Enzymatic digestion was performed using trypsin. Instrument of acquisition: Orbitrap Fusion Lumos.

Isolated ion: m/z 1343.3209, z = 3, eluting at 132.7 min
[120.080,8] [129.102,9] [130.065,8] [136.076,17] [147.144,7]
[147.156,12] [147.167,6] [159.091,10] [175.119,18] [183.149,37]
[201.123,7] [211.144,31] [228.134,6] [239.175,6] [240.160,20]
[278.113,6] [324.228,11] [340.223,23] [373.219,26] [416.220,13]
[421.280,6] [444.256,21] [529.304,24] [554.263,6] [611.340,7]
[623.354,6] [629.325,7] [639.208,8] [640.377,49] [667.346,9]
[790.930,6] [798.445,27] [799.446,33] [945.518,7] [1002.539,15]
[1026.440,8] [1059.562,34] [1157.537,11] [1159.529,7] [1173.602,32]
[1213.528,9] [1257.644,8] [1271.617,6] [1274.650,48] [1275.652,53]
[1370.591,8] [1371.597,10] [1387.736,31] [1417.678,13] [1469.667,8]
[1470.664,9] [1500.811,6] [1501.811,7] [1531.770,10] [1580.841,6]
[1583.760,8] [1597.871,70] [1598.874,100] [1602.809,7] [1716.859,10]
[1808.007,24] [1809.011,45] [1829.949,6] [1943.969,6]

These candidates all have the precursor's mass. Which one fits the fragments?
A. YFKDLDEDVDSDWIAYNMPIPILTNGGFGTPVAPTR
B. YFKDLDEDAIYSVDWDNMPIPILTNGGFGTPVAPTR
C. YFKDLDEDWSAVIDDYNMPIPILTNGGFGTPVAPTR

C

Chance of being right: 99%
Matched peaks: 1598.87 y(16) isotope, 1597.87 y(16), 1275.65 y(13) isotope, 640.38 y(6), 1274.65 y(13), 1809.01 y(18) isotope, 183.15 internal PI-CO, 1059.56 y(11), 799.45 y(16)++, 1173.60 y(12), 211.14 internal PI, 1387.74 y(14), 798.45 y(8), 373.22 y(3), 1808.01 y(18), 444.26 y(4), 175.12 y(1), 136.08 immonium Y, 1002.54 y(10), 324.23 internal IPI, 1371.60 b(11) isotope, 159.09 immonium W, 667.35 b(5), 1470.66 b(12) isotope, 1026.44 b(8), 120.08 immonium F, 1469.67 b(12), 1370.59 b(11), 945.52 y(9), 1501.81 y(15) isotope, 278.11 internal YN, 1500.81 y(15), 623.35 y(6)-NH3, 554.26 b(4), 421.28 internal PIPI, 1580.84 y(16)-NH3, 790.93 y(16)-NH3++